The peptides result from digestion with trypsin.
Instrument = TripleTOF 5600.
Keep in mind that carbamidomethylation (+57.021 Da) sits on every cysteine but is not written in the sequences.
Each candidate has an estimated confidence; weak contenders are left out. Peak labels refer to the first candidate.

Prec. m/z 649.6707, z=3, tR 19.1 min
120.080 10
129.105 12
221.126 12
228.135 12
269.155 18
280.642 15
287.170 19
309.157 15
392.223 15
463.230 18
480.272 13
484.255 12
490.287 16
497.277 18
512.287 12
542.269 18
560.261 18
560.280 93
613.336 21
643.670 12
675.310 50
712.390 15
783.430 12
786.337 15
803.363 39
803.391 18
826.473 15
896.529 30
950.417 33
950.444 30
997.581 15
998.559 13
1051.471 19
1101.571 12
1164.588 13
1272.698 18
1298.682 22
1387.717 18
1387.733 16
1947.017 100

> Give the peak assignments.
y5 = 463.230 | y6 = 560.280 | y6 2+ = 280.642 | y7 = 675.310 | y8 = 803.363 | y9 = 950.444 | y10 = 1051.471 | y11 = 1164.588 | b3 = 287.170 | b5 2+ = 221.126 | b6 = 512.287 | b7 = 613.336 | b8 = 712.390 | b9 = 783.430 | b9 2+ = 392.223 | b10 = 896.529 | b11 = 997.581 | b13 = 1272.698 | b14 = 1387.717 | y6-H2O = 542.269 | y8-NH3 = 786.337 | b11-H2O 2+ = 490.287 | p-H2O 3+ = 643.670 | PGATVA internal = 497.277 | Imm-F = 120.080

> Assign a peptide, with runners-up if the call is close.
SKAPGATVALTFQDPSGGSR
Est. probability: 0.99

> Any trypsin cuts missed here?
The number of missed sites is 1: after K2.